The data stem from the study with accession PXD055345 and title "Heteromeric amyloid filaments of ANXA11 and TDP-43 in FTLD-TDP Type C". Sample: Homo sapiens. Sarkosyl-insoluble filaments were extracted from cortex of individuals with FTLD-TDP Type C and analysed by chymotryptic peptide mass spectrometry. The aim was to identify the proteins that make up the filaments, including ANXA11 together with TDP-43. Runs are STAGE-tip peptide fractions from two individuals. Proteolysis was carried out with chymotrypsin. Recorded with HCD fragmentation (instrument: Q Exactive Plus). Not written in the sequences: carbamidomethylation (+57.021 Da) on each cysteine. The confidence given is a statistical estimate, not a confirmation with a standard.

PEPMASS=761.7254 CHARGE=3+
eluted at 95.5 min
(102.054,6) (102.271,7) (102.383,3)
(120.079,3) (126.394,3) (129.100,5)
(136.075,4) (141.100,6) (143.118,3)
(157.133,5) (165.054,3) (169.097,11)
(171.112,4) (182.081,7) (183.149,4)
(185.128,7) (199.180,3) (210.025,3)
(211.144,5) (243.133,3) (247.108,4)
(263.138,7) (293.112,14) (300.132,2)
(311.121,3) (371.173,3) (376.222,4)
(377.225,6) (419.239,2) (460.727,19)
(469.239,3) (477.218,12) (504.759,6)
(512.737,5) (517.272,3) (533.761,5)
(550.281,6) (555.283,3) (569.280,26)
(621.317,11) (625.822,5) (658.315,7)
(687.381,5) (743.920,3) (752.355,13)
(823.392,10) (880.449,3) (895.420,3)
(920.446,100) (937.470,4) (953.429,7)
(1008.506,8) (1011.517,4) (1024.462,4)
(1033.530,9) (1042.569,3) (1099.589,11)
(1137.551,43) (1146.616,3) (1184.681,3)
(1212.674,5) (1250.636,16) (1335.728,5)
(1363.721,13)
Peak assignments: y2 +PF 263.138; y3 +R 419.239; y4 +M 550.281; y5 +A 621.317; y6 +M 752.355; y7 +A 823.392; y8 +P 920.446; y8²⁺ 460.727; y9 +L 1033.530; y9²⁺ 517.272; y10 +I 1146.616; b2 +IA 185.128; b8 880.449; b9 +G 937.470; b9²⁺ 469.239; b10 +A 1008.506; b10²⁺ 504.759; b11 +E 1137.551; b11²⁺ 569.280; b12 +I 1250.636; b12²⁺ 625.822; b13 +L 1363.721; a2 157.133; a13 1335.728; AP internal 169.097; LP-CO internal 183.149; LP internal 211.144; EI internal 243.133; PAMA internal 371.173; PAMAMR internal 658.315; E immonium 102.054; F immonium 120.079
Suggested sequence: IAPRPSEEGAEILPAMAMRPF, 99%
Molecular formula: C101H163N27O29S2
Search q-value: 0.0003
From protein: Acetyl-coenzyme A synthetase 2-like, mitochondrial (ACSS1, Q9NUB1)
Residues: 453-473
Taxon: Homo sapiens
Order not shown by the fragments: I1-A2, P3-E8, P20-F21